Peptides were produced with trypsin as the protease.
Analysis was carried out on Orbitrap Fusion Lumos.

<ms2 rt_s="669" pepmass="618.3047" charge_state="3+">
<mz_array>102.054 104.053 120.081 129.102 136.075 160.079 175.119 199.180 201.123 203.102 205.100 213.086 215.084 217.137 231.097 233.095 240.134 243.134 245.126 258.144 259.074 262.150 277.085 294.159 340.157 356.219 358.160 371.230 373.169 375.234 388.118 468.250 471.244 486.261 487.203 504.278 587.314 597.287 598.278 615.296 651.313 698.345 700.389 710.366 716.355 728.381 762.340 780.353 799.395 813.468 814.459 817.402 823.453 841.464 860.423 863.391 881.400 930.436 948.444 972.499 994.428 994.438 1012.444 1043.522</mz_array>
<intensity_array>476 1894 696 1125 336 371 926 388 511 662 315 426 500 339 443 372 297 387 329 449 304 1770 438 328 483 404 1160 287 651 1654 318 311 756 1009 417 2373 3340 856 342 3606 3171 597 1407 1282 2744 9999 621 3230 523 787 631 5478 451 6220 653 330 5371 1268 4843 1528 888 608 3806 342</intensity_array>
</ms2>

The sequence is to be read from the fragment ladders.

The precursor, m/z 618.3047 with charge state 3+, has neutral mass 1851.892 Da.

y series (read from the C-terminus; start 19.018, water plus a proton):
y1 175.119: +156.101 = R
y2 262.150: +87.031 = S
y3 375.234: +113.084 = L/I
y4 504.278: +129.044 = E
y5 651.313: +147.035 = M(+15.99)
y6 780.353: +129.040 = E
y7 881.400: +101.047 = T
y8 1012.444: +131.044 = M
Whole peptide (MH+) minus the last y ion: 840.46 = a stretch that the mass alone does not identify

We read the b series from the N-terminus, starting from a proton (1.007):
b2 258.144: +257.137 = a gap that could be E + K, or R + T
b3 373.169: +115.025 = D
b5 615.296: +242.127 = a gap that could be E + L/I, or K + N
b6 728.381: +113.085 = L/I
b7 841.464: +113.083 = L/I
b8 972.499: +131.035 = M

These singly charged ions give only part of the sequence: <257.137>D<242.127>LLMTEM(+15.99)ELSR. Mass does not tell L from I, so L stands for either.

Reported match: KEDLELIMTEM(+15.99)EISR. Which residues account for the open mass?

257.137 = KE (calculated 257.138)
242.127 = LE (calculated 242.127)
Whole peptide: calculated 1851.896 Da, measured 1851.892.

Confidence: 99%
Marked peaks: 102.054 [imm(E)], 104.053 [imm(M)], 175.119 [y1], 201.123 [internal-IS], 203.102 [internal-TE-CO], 205.100 [internal-MT-CO], 213.086 [internal-TE-H2O], 215.084 [internal-MT-H2O], 231.097 [internal-TE], 233.095 [internal-MT], 240.134 [b2-H2O], 243.134 [internal-LE], 245.126 [y2-NH3], 258.144 [b2], 259.074 [internal-EM(+15.99)-H2O], 262.150 [y2], 277.085 [internal-EM(+15.99)], 356.219 [internal-LEL], 358.160 [internal-EDL], 373.169 [b3], 375.234 [y3], 471.244 [internal-DLEL], 487.203 [internal-EDLE], 504.278 [y4], 587.314 [y5-CH4SO], 597.287 [b5-H2O], 615.296 [b5], 651.313 [y5], 700.389 [a6], 710.366 [b6-H2O], 716.355 [y6-CH4SO], 728.381 [b6], 762.340 [y6-H2O], 780.353 [y6], 813.468 [a7], 817.402 [y7-CH4SO], 823.453 [b7-H2O], 841.464 [b7], 863.391 [y7-H2O], 881.400 [y7], 948.444 [y8-CH4SO], 972.499 [b8], 994.438 [y8-H2O], 1012.444 [y8]